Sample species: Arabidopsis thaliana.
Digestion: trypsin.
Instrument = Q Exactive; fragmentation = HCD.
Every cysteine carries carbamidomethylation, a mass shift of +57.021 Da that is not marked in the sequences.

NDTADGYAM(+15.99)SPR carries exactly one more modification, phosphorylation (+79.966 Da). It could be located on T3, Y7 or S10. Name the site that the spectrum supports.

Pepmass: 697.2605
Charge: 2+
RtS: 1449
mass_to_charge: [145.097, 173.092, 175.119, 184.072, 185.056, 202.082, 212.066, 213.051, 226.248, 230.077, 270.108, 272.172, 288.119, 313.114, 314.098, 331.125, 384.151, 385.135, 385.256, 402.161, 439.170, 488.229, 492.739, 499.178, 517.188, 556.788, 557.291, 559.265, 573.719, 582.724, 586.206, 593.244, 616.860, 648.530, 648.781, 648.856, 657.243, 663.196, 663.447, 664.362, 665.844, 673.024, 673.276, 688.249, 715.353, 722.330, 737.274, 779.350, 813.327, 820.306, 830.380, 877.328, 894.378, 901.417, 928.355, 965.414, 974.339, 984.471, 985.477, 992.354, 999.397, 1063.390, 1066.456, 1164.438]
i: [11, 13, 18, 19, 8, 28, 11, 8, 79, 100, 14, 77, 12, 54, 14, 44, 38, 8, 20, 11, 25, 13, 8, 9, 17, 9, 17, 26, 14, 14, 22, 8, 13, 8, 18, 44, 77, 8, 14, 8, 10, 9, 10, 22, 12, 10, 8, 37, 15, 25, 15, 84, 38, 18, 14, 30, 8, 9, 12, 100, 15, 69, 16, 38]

The site turns out to be S10: NDTADGYAM(+15.99)S(+79.97)PR. The ions y4 at 586.206, y5 at 657.243 and b7 at 737.274 fit S10 and not Y7. The evidence from y5 at 657.243, y7 at 877.328 and y8 at 992.354 fits S10 and not T3.

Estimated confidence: confident, 99%
Identified fragments: 145.097 = int(TA-CO); 173.092 = int(TA); 175.119 = y1; 202.082 = a2; 212.066 = b2-H2O; 213.051 = b2-NH3; 230.077 = b2; 270.108 = int(DTA-H2O); 272.172 = y2; 288.119 = int(DTA); 313.114 = b3-H2O; 314.098 = b3-NH3; 331.125 = b3; 384.151 = b4-H2O; 385.135 = b4-NH3; 402.161 = b4; 439.170 = y3; 488.229 = y4-H3PO4; 499.178 = b5-H2O; 517.188 = b5; 559.265 = y5-H3PO4; 573.719 = y10-H2O^2+; 582.724 = y10^2+; 586.206 = y4; 593.244 = y5-CH4SO; 657.243 = y5; 688.249 = parent-H2O^2+; 722.330 = y6-H3PO4; 737.274 = b7; 779.350 = y7-H3PO4; 813.327 = y7-CH4SO; 820.306 = y6; 877.328 = y7; 894.378 = y8-H3PO4; 928.355 = y8-CH4SO; 965.414 = y9-H3PO4; 974.339 = y8-H2O; 992.354 = y8; 999.397 = y9-CH4SO; 1063.390 = y9; 1066.456 = y10-H3PO4; 1164.438 = y10